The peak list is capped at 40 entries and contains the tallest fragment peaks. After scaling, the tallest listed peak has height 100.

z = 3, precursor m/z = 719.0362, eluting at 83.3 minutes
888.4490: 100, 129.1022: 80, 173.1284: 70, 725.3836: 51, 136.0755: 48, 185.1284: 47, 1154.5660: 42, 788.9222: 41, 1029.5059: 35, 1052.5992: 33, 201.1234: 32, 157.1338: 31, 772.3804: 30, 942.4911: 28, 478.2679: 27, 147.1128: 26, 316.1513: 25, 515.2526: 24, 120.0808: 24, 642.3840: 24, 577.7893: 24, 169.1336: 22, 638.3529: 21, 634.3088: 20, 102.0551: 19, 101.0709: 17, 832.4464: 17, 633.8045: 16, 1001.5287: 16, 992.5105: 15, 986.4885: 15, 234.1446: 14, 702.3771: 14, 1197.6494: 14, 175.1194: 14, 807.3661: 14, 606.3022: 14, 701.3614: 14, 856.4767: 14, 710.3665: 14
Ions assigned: 102.06 is Imm-E | 120.08 is Imm-F | 129.10 is y1-H2O+ | 136.08 is Imm-Y | 147.11 is y1+ | 157.13 is a2+ | 185.13 is b2+ | 234.14 is y2+ | 577.79 is b11++ | 638.35 is y6+ | 725.38 is y7+ | 888.45 is y8+ | 1001.53 is y9+ | 1154.57 is b11+
Suggested sequence: IALNDKSPADEIYSTFGVSK
Confidence in the match: good
Mods: none; Elemental formula: C96H151N23O33; Mass error: +1.1 ppm; Cleavages seen: 7 of 19; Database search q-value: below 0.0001

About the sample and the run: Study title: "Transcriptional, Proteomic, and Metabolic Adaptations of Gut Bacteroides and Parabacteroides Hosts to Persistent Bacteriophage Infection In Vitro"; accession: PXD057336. The peptides come from proteins digested with trypsin. Instrument: Orbitrap Exploris 480, HCD.